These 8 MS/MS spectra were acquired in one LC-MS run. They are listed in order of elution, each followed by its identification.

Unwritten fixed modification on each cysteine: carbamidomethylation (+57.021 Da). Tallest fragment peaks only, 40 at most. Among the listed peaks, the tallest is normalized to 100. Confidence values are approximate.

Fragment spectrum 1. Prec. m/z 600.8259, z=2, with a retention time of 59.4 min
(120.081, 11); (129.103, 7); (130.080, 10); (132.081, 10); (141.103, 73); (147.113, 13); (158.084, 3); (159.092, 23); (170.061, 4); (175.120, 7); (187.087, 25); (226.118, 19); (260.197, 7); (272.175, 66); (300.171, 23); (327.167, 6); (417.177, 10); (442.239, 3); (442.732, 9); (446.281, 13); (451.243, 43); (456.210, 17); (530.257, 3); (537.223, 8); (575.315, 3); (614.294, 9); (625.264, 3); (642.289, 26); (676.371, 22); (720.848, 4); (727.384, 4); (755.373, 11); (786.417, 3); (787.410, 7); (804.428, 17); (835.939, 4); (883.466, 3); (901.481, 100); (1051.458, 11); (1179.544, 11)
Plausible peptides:
1. LWPQTEWIK - 98%
Elemental formula: C59H85N13O14
Bond coverage: 7 of 8
Taxon: Brucella abortus
Ions assigned:
129.10 y1-H2O
147.11 y1
159.09 imm. W
226.12 internal-PQ
260.20 y2
272.18 a2
300.17 b2
327.17 internal-PQT
417.18 internal-TEW
442.24 y7-H2O^2+
442.73 y7-NH3^2+
446.28 y3
451.24 y7^2+
456.21 internal-PQTE
575.32 y4
642.29 internal-PQTEW
676.37 y5
755.37 b6
786.42 y6-H2O
804.43 y6
883.47 y7-H2O
901.48 y7

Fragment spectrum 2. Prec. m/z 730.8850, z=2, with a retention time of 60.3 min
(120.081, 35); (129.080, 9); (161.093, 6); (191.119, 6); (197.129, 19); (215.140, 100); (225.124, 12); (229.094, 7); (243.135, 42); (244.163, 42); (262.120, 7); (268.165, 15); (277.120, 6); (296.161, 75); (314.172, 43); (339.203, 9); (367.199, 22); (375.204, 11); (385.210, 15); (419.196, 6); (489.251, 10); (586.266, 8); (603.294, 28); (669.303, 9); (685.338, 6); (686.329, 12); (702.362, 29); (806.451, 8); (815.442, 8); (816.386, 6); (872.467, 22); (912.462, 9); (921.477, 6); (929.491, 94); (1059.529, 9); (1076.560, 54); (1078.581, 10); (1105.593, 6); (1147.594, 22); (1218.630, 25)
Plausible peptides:
1. EIAAFGGLVNNMPK - 99%
Elemental formula: C65H105N17O19S
Bond coverage: 11 of 13
Taxon: Brucella abortus
Ions assigned:
120.08 imm. F
215.14 a2
225.12 b2-H2O
229.09 internal-NN
243.14 b2
244.16 y2
262.12 internal-FGG
296.16 b3-H2O
314.17 b3
367.20 b4-H2O
375.20 y3
385.21 b4
489.25 y4
586.27 y5-NH3
603.29 y5
685.34 y6-NH3
702.36 y6
815.44 y7
872.47 y8
912.46 y9-NH3
929.49 y9
1059.53 y10-NH3
1076.56 y10
1147.59 y11
1218.63 y12

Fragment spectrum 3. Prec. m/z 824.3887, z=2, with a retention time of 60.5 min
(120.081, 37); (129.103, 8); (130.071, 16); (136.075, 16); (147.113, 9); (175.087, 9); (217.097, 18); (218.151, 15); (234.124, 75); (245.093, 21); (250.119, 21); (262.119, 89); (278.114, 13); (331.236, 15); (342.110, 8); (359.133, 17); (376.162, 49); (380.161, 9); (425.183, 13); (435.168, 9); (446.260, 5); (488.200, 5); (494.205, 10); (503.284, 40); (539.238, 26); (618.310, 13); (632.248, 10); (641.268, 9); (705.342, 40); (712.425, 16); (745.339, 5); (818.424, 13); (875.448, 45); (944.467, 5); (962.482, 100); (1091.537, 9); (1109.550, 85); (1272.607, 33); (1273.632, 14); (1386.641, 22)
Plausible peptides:
1. NFNYFSGLSDGDIAK - 99%
Elemental formula: C74H106N18O25
Bond coverage: 13 of 14
Taxon: Brucella abortus
Ions assigned:
120.08 imm. F
129.10 y1-H2O
136.08 imm. Y
147.11 y1
218.15 y2
234.12 a2
245.09 b2-NH3
250.12 internal-NY-CO
262.12 b2
278.11 internal-NY
331.24 y3
359.13 b3-NH3
376.16 b3
425.18 internal-FNY
446.26 y4
503.28 y5
618.31 y6
705.34 y7
818.42 y8
875.45 y9
944.47 y10-H2O
962.48 y10
1091.54 y11-H2O
1109.55 y11
1272.61 y12
1386.64 y13

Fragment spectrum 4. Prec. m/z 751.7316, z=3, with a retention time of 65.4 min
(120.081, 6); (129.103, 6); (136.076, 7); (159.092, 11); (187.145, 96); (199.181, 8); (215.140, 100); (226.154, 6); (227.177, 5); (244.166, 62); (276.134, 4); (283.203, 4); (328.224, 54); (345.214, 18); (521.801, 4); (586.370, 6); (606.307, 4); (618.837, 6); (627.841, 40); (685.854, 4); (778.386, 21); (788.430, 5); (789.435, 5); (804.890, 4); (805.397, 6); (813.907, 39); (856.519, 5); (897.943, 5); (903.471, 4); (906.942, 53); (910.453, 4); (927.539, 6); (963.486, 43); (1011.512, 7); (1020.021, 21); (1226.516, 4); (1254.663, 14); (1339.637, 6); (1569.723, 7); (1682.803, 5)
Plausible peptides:
1. TLLLWAGEDPDREGLLETPK - 90%
Elemental formula: C101H161N25O33
Bond coverage: 9 of 19
Taxon: Brucella abortus
Ions assigned:
129.10 y1-H2O
159.09 imm. W
187.15 a2
199.18 internal-LL-CO
215.14 b2
226.15 y2-H2O
227.18 internal-LL
244.17 y2
328.22 b3
345.21 y3
521.80 y9^2+
618.84 y11-H2O^2+
627.84 y11^2+
778.39 y14^2+
804.89 y15-H2O^2+
805.40 y15-NH3^2+
813.91 y15^2+
897.94 y16-H2O^2+
906.94 y16^2+
963.49 y17^2+
1011.51 y18-NH3^2+
1020.02 y18^2+
1254.66 y11

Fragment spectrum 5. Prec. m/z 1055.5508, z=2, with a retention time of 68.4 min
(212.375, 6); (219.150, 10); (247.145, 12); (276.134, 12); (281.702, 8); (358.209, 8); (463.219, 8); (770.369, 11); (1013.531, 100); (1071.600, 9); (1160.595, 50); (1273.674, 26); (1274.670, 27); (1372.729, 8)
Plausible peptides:
1. FVFQSEVLFPTGSAEINPK - 90%
Elemental formula: C99H148N22O29
Bond coverage: 6 of 18
Taxon: Brucella abortus
Ions assigned:
219.15 a2
247.15 b2
276.13 internal-FQ
358.21 y3
1013.53 y10
1160.60 y11
1273.67 y12
1274.67 y12 isotope
1372.73 y13

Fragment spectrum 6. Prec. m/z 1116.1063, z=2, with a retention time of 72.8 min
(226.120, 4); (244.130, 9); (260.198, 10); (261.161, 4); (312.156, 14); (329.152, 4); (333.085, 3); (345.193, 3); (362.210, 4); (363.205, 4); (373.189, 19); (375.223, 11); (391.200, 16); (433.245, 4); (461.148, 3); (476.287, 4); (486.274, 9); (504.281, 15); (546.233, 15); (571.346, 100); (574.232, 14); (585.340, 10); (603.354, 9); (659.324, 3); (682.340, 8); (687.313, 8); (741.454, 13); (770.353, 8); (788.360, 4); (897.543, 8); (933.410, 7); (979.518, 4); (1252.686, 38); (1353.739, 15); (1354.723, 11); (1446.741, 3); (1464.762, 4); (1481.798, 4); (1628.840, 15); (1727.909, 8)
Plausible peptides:
1. AATFIVFQTPEEGVGIPVDLK - 99%
Elemental formula: C104H163N23O31
Bond coverage: 12 of 20
Taxon: Brucella abortus
Ions assigned:
226.12 b3-H2O
244.13 b3
260.20 y2
261.16 internal-FI
312.16 internal-PVD
362.21 internal-TFI
363.21 a4
373.19 b4-H2O
375.22 y3
391.20 b4
433.25 internal-ATFI
476.29 a5
486.27 b5-H2O
504.28 b5
571.35 y5
585.34 b6-H2O
603.35 b6
741.45 y7
897.54 y9
979.52 b9
1252.69 y12
1353.74 y13
1464.76 y14-NH3
1481.80 y14
1628.84 y15
1727.91 y16

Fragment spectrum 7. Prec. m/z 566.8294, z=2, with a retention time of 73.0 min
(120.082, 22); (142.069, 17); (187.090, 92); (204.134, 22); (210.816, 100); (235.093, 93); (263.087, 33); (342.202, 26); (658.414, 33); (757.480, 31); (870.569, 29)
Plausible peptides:
1. MMLVEVILGK - 90%
Elemental formula: C51H93N11O13S2
Bond coverage: 4 of 9
Taxon: Brucella abortus
Ions assigned:
204.13 y2
235.09 a2
263.09 b2
342.20 internal-LVE
658.41 y6
757.48 y7
870.57 y8

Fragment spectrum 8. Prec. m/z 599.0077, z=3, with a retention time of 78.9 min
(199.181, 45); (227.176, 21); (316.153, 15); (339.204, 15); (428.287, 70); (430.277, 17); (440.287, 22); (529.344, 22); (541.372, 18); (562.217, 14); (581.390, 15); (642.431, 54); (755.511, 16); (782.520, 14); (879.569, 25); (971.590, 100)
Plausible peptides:
1. MDLSDLIQPGAIIPALK - 90%
Elemental formula: C81H139N19O24S
Bond coverage: 5 of 16
Taxon: Brucella abortus
Ions assigned:
316.15 internal-DLS
339.20 internal-IQP
428.29 y4
440.29 y9^2+
541.37 y5
562.22 b5
782.52 y8
879.57 y9

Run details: The sample was obtained from Brucella abortus. Brucella abortus was exposed for 3 h to seven single stresses (serum, nutrient starvation, acid/heat/salt/osmotic, peroxide/nitric oxide, oxygen deficiency, iron limitation, polymyxin B) and a combined multi-stress, then compared with a control grown in tryptic soy broth. Label-free proteomics quantified the proteome changes, with two biological and two technical replicates per condition. Proteins were proteolysed with trypsin. Instrument used: Q Exactive.